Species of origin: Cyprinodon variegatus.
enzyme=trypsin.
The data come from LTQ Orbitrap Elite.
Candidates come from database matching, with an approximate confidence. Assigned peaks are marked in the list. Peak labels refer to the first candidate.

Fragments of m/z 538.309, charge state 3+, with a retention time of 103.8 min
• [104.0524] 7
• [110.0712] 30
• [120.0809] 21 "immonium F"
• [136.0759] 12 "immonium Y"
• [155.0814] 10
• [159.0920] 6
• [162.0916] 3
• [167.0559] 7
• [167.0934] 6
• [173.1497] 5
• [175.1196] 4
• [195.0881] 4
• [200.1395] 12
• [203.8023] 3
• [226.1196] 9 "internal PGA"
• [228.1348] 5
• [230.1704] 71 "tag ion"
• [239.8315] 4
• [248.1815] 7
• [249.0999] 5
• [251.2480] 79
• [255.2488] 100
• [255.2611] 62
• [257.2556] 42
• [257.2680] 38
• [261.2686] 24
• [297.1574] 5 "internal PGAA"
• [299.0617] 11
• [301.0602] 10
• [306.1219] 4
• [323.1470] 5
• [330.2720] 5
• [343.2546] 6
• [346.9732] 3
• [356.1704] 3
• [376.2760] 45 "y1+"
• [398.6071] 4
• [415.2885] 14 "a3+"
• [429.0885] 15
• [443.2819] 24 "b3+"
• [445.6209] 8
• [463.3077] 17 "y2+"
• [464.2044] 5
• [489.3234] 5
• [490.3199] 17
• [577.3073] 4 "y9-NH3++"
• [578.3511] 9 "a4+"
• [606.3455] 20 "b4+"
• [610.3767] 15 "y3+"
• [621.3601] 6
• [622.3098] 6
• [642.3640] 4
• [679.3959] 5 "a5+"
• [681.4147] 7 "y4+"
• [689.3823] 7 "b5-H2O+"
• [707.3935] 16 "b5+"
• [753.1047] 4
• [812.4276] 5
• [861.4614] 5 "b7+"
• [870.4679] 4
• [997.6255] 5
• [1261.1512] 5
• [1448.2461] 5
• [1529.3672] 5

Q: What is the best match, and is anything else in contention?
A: [TMT6plex]-GGVYTPGAAFSK[TMT6plex]
Match confidence: firm
Lower-ranked matches: none in contention

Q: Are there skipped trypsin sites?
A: None present.

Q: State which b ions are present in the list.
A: b3, b4, b5 and b7.

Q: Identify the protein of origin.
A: Saccharopine dehydrogenase-like oxidoreductase (A0A3Q2GFU3), residues 396 to 407.

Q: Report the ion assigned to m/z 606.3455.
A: m/z 606.3455 is due to b4+, that is, the first 4 residues (GGVY), charge 1+.